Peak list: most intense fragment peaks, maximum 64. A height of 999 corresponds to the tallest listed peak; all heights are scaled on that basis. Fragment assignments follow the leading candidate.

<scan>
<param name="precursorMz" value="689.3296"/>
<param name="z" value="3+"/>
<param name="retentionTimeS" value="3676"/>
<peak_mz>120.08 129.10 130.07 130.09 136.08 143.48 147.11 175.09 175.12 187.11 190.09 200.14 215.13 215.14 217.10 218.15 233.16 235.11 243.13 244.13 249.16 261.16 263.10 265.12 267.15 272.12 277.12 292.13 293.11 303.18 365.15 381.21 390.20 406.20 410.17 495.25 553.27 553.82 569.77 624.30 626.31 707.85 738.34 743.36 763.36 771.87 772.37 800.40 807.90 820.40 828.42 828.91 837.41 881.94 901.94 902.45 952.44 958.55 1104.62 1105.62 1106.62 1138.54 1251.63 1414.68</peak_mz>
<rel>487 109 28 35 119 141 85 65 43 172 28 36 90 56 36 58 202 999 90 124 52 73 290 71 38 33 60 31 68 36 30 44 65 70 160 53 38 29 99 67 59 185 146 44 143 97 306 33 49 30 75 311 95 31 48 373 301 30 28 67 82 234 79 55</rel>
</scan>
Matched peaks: 120.08 [Imm-F]; 129.10 [y_1-18]; 130.09 [y_1-17]; 136.08 [Imm-Y]; 147.11 [y_1]; 200.14 [y_2-18]; 215.14 [internal-IE-28]; 218.15 [y_2]; 233.16 [internal-FI-28]; 235.11 [a_2]; 243.13 [internal-IE]; 261.16 [internal-FI]; 263.10 [b_2]; 265.12 [internal-EY-28]; 293.11 [internal-EY]; 381.21 [y_3]; 390.20 [internal-FIE]; 406.20 [internal-IEY]; 410.17 [b_3]; 495.25 [y_4]; 553.27 [internal-FIEY]; 569.77 [y_9^2+]; 624.30 [y_5]; 626.31 [y_10^2+]; 707.85 [y_11^2+]; 738.34 [y_6]; 763.36 [y_12-18^2+]; 772.37 [y_12^2+]; 828.91 [y_13^2+]; 837.41 [y_7]; 902.45 [y_14^2+]; 952.44 [y_8]; 1138.54 [y_9]; 1251.63 [y_10]; 1414.68 [y_11]
Peptide: DFFIEYLK[Carboxymethyl]DVNENYAK (75%)
Precursor neutral mass: 2064.967 Da

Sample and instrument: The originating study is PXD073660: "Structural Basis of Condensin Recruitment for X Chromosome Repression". The sample comes from Caenorhabditis elegans. Sample details: treatment: BS3 cross-linking; dose: 0.5 mM BS3; extract: in-gel trypsin digest of cross-linked bands. The enzyme used for digestion was trypsin. The data come from Orbitrap Ascend.